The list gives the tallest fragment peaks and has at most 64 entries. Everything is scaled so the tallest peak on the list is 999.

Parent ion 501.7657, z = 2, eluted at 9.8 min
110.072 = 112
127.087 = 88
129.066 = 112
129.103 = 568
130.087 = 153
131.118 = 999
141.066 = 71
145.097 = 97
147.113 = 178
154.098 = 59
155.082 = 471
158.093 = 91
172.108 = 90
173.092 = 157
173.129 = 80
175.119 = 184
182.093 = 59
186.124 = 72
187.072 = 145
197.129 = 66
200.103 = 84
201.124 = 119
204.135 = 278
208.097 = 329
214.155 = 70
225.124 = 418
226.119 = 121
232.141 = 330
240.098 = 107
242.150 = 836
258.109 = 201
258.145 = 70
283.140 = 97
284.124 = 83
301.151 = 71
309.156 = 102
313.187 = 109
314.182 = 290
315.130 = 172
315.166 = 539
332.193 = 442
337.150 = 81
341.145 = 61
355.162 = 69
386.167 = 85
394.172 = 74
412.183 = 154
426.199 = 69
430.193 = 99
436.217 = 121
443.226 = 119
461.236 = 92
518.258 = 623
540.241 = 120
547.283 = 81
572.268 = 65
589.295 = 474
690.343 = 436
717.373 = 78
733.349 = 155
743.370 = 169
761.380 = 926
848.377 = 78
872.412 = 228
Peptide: LQATAGEQGK
Estimated probability: 99%
PTMs: none
Molecular formula: C41H71N13O16
Theoretical neutral mass: 1001.5142 Da
Matched intensity: 69%
Bonds covered: 8 of 9
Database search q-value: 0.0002
Order not shown by the fragments: L1-Q2
Fragment assignments:
  129.066 AG internal
  129.103 y1-H2O
  130.087 y1-NH3
  145.097 AT-CO internal
  147.113 y1
  155.082 AT-H2O internal
  172.108 QA-CO internal
  173.092 AT internal
  186.124 y2-H2O
  187.072 GE internal
  200.103 QA internal
  204.135 y2
  214.155 a2
  225.124 b2-NH3
  240.098 EQ-H2O internal
  242.150 b2
  258.109 EQ internal
  283.140 QAT-H2O internal
  301.151 QAT internal
  313.187 b3
  314.182 y3-H2O
  315.130 GEQ internal
  315.166 y3-NH3
  332.193 y3
  386.167 AGEQ internal
  436.217 y9-H2O²⁺
  443.226 y4-H2O
  461.236 y4
  518.258 y5
  572.268 y6-NH3
  589.295 y6
  690.343 y7
  743.370 y8-H2O
  761.380 y8
  872.412 y9-NH3

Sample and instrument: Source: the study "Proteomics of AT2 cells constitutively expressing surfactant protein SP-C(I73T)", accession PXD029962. Origin (species): Mus musculus. The sample: strain: C57BL/6J; material: isolated lung alveolar type 2 cells; genotype: Sftpc I73T knock-in with Emc3 deletion in AT2 cells (I73T/CreERT;Emc3 flox/flox). The proteins were cleaved with trypsin. Spectra were recorded on Q Exactive HF using HCD fragmentation.